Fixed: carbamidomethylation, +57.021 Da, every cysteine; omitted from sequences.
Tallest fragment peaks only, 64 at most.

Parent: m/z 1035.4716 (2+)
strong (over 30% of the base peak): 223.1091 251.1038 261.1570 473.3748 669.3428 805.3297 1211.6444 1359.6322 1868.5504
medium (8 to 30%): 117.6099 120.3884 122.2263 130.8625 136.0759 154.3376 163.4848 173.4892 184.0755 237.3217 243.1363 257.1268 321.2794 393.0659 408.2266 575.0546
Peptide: SYLESMSQDFNVGGFFNK (highly likely)
Modified residues: none
Formula: C93H132N22O30S
Theoretical neutral mass: 2068.9200 Da
Share of listed intensity explained: 52%
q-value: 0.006
Peaks accounted for: 261.16 [y2], 408.23 [y3], 669.34 [y6], 1359.63 [y12], 251.10 [b2], 223.11 [a2], 243.14 [internal LE], 136.08 [imm(Y)]

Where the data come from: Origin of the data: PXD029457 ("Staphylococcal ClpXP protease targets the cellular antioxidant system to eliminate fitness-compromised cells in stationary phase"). This one is from Staphylococcus aureus. Digest: trypsin. What were the spectra measured on? Orbitrap Fusion Lumos.